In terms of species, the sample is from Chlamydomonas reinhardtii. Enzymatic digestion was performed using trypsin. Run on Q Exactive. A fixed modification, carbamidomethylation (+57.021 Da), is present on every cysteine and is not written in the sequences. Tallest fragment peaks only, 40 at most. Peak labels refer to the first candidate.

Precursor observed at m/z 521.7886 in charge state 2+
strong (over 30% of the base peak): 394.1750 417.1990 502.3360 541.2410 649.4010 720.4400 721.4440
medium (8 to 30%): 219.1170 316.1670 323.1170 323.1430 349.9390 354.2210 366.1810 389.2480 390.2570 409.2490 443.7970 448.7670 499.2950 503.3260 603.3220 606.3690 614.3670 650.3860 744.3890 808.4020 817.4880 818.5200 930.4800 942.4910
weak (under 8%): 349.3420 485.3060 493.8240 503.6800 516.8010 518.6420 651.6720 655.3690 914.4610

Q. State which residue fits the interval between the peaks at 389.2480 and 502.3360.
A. The residue mass of leucine or isoleucine (L/I) is 113.0841, which matches the gap of 113.0880.

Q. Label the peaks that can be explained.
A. {"y3 +TLR": 389.25, "y4 +L": 502.34, "y5 +F": 649.40, "y6 +A": 720.44, "y7 +P": 817.49, "y7^2+": 409.25, "b4": 394.18, "b5 +F": 541.24, "y4-17": 485.31, "int(PAF)": 316.17}

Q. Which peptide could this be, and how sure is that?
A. (pyro)-QNPAFLTLR 0.99

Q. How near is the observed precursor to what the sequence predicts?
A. The calculated m/z comes out at 521.7876, for an error of +1.8 ppm.